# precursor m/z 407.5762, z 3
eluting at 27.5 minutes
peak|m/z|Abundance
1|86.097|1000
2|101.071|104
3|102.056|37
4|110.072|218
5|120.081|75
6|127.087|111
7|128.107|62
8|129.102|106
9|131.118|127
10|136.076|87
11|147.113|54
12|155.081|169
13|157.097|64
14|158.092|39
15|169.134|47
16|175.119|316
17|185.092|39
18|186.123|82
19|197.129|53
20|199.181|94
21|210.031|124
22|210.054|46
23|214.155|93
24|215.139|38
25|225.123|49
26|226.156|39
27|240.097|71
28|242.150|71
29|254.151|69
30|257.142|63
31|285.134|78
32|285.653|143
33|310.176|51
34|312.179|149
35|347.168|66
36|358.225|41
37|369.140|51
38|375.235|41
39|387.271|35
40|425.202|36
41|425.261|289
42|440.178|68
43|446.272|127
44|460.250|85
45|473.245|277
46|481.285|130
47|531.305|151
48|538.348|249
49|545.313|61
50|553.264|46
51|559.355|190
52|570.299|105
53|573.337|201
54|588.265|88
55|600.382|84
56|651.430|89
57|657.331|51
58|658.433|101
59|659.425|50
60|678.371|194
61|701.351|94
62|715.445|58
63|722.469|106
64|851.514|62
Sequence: LQQEALLLHR (0.99)
Molecular formula: C54H93N17O15
Calculated mass: 1219.7037 Da
Share of listed intensity explained: 43%
Bond coverage: 8 of 9
Peak annotations: imm L/I 86.097 | y1 175.119 | y3 425.261 | y4 538.348 | imm H 110.072 | y2 312.179 | y8-H2O 2+ 481.285 | y6 722.469 | imm Q 101.071 | a2 214.155 | y5 651.430 | b2 242.150 | y7 851.514 | y9-H2O 2+ 545.313 | b2-NH3 225.123 | b5-NH3 553.264 | y1-NH3 158.092 | imm E 102.056

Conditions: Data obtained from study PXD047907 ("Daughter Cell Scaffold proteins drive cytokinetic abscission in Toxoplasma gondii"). Taxonomy: Toxoplasma gondii GT1. Sample conditions: material: tachyzoites. Digested with trypsin. The measurements were made on Q Exactive.